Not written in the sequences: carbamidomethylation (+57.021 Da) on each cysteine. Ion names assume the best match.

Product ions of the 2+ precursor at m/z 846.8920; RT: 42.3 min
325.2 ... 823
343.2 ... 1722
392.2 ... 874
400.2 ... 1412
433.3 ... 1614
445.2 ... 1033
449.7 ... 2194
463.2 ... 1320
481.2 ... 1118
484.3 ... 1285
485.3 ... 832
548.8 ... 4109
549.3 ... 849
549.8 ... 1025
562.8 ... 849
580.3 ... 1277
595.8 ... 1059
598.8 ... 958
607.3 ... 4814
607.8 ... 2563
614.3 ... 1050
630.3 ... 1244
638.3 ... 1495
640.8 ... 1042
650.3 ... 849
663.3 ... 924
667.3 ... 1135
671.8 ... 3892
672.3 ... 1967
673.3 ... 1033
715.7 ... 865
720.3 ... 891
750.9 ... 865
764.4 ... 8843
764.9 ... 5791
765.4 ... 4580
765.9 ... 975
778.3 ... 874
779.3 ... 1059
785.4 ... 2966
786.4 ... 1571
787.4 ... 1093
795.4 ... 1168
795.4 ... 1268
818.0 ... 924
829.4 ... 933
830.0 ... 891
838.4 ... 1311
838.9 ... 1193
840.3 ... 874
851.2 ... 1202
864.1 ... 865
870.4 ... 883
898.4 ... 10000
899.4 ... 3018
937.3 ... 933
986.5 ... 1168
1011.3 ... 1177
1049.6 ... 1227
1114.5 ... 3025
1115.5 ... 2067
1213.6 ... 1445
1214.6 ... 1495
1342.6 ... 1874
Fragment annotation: y4-NH3 at 463.2, a4 at 481.2, b10++ at 607.3, b5 at 638.3, b11++ at 671.8, b13++ at 764.4, y7-NH3 at 778.3, b6 at 785.4, b6 iso1 at 786.4, y7 at 795.4, a7 at 870.4, b7 at 898.4, b7 iso1 at 899.4, b9 at 1114.5, b9 iso1 at 1115.5, b10 at 1213.6, b11 at 1342.6
Ranked matches:
  HLEEEFISEVENAF (0.99)
Molecular formula: C76H109N17O27
Monoisotopic mass: 1691.7679 Da
Share of listed intensity explained: 44%
Bonds covered: 7 of 13
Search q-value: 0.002
From protein: Interphotoreceptor matrix proteoglycan 2 (IMPG2, Q9BZV3)
Species: Homo sapiens
Measured neutral mass: 1691.769 Da
Order taken from the database: H1-E5, S8-E9, N12-A13

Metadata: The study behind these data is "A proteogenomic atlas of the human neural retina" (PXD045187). Sample origin: Homo sapiens. Retina homogenised, reduced/alkylated, in-solution digestion with trypsin, chymotrypsin or LysC+AspN; Evosep One C18 (30 samples/day), timsTOF Pro 2, positive mode dda-PASEF. Sample details: material: neural retina; clinical group: healthy (no visual impairment). Digestion was done with chymotrypsin. Mass spectrometer: timsTOF Pro 2. Low-resolution MS/MS; allow 0.5 m/z on fragment masses.